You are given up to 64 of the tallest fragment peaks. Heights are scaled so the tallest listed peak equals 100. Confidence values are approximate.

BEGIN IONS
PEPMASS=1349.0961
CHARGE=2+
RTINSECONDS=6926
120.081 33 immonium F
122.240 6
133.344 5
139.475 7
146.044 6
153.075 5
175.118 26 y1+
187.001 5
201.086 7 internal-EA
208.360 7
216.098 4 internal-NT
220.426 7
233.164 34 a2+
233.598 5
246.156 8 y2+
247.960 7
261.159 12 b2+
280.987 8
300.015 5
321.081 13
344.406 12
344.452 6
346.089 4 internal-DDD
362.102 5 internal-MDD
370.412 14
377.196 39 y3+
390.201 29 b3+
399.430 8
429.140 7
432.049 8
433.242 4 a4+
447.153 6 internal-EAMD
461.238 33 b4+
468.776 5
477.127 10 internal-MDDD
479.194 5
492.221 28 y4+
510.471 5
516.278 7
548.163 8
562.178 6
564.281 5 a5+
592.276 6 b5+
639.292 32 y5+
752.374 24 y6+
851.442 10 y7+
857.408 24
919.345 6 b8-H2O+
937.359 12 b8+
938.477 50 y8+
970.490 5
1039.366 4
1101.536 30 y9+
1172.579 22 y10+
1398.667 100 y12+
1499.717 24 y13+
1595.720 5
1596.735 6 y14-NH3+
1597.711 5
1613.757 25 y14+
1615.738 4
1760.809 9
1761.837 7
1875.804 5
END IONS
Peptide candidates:
1. FIEAMDDDFNTPEAYSVLFDMAR	0.99
Molecular formula: C120H173N27O40S2; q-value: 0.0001; Residues the ladder does not order: F1-I2, P12-E13

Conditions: Sample conditions: material: cell-free expression reaction (PURE system); time: 16 h at 37 °C; extract: tryptic digest. The protease used was trypsin. The experiment used Q Exactive as its mass spectrometer.